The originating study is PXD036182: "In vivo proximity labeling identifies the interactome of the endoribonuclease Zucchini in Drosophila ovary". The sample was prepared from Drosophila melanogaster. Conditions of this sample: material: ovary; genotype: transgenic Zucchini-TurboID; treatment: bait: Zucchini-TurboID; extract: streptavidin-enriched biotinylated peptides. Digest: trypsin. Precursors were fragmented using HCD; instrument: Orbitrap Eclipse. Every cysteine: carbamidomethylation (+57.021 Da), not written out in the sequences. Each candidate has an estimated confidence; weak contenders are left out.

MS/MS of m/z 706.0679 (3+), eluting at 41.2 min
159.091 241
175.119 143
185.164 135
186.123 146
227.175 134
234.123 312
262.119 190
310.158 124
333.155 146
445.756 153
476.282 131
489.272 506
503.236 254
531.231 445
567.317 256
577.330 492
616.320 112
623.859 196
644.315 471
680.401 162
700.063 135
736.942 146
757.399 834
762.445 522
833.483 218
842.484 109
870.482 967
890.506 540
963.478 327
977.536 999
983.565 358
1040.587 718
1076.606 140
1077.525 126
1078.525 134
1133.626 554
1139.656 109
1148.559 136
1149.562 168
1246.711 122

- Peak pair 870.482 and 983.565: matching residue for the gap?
  Subtraction gives 113.083, which matches the residue mass of leucine or isoleucine (L/I) (113.084).

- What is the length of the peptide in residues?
  Length: 21 residues.

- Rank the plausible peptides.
  - [-17.0265]-QPQGHLLLIGVSGAGKTTLSR: 99%

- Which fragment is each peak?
  977.54  y10
870.48  b8
757.40  b7
1040.59  b10
1133.63  y12
890.51  y9
762.45  y7
489.27  y10^2
577.33  y5
644.32  b6
531.23  b5
983.57  b9
567.32  y12^2
503.24  a5
833.48  y8
623.86  y13^2
680.40  y14^2
445.76  y9^2
736.94  y15^2
186.12  GK internal
175.12  y1
1076.61  y11
700.06  prec-H2O^3
227.18  LL internal
476.28  y4
1246.71  y13
616.32  a6
842.48  a8
1139.66  b11

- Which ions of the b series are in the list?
  b5, b6, b7, b8, b9, b10 and b11.

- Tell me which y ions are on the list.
  y1, y4, y5, y7, y8, y9, y10, y11, y12, y13, y14 and y15.

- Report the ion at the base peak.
  m/z 977.536 represents y10, namely the last 10 residues (SGAGKTTLSR), charge 1+.